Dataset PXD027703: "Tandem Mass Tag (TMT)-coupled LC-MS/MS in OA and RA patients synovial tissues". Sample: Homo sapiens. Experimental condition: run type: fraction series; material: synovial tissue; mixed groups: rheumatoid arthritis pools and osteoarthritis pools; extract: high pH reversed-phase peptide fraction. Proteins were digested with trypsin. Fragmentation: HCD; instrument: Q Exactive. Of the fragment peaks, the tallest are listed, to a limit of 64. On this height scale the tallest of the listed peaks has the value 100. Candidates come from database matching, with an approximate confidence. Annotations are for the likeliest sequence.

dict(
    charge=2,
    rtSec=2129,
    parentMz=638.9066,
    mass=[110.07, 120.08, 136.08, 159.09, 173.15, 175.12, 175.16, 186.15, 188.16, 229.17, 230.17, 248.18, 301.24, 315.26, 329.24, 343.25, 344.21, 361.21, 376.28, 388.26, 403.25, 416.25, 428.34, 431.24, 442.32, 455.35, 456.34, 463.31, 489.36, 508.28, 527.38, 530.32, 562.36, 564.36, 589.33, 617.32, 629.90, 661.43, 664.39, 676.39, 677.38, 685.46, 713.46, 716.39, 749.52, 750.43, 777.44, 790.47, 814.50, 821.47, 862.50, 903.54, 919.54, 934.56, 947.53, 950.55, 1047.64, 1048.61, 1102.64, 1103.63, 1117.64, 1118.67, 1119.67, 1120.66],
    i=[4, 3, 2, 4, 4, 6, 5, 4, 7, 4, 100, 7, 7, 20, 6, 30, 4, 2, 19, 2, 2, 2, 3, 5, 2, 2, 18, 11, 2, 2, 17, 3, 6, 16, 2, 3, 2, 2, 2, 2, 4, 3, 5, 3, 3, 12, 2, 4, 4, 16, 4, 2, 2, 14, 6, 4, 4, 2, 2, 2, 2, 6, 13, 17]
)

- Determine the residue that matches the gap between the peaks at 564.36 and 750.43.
  gap=186.07; residue=tryptophan (W); residue mass=186.08

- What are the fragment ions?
    376.28 y1 +K(tmt)
  463.31 y2 +S
  564.36 y3 +T
  750.43 y4 +W
  821.47 y5 +A
  934.56 y6 +I
  343.25 b1 +(tmt)-I
  456.34 b2 +I
  527.38 b3 +A
  713.46 b4 +W
  814.50 b5 +T
  315.26 a1
  428.34 a2
  685.46 a4
  629.90 parent-18^2
  159.09 imm W
  230.17 tag ion

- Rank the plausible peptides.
  (tmt)-IIAWTSK(tmt) (confidence 99%)

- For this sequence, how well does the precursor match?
  The m/z should be 638.9051 in theory, so the error is +2.3 ppm.

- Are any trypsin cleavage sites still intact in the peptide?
  Count: 0.

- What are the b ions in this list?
  b1, b2, b3, b4 and b5.